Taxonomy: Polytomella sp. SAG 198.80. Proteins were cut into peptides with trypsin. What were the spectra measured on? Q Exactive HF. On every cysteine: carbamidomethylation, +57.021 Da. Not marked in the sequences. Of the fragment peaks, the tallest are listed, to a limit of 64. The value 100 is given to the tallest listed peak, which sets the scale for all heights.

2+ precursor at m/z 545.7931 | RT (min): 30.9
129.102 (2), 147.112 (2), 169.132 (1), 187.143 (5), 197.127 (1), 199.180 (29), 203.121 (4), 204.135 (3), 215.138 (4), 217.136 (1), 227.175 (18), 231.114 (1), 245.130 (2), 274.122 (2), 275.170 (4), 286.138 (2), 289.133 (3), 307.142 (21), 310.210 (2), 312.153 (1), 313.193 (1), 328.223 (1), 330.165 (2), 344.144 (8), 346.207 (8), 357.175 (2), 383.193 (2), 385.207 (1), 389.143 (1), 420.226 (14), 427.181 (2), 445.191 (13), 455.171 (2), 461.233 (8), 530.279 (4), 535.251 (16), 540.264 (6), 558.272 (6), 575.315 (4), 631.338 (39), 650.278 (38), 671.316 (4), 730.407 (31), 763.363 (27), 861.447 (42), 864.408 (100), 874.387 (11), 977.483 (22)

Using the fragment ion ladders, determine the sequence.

The neutral mass of the precursor (m/z 545.7931, 2+) is 1089.572 Da.

y ions: C-terminus first, starting mass water plus a proton (19.018):
y1 147.112: +128.094 = K
y2 307.142: +160.030 = C(+57.02)
y3 420.226: +113.084 = L/I
y4 535.251: +115.025 = D
y5 650.278: +115.027 = D
y6 763.363: +113.085 = L/I
y7 864.408: +101.045 = T
Final y -> MH+: 226.17 = tentatively L/I + L/I

b ions: N-terminus first, starting mass one proton (1.007):
b2 227.175: +226.168 = tentatively L/I + L/I
b3 328.223: +101.048 = T

Combined: [226.168 Da]TLDDLCK. These steps give only the mass of each gap. Read L as L or I.

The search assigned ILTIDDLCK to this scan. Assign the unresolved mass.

226.168: IL, 226.168 by calculation
Peptide mass: 1089.574 Da (calculated).

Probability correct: 0.99
Matched peaks: 147.11 is y1, 307.14 is y2, 420.23 is y3, 535.25 is y4, 650.28 is y5, 763.36 is y6, 864.41 is y7, 227.18 is b2, 328.22 is b3, 129.10 is y1-H2O, 289.13 is y2-H2O, 310.21 is b3-H2O, 199.18 is a2, 187.14 is int. LT-CO, 197.13 is int. LT-H2O, 215.14 is int. LT, 274.12 is int. LC, 312.15 is int. TID-H2O, 330.17 is int. TID, 344.14 is int. IDD, 445.19 is int. TIDD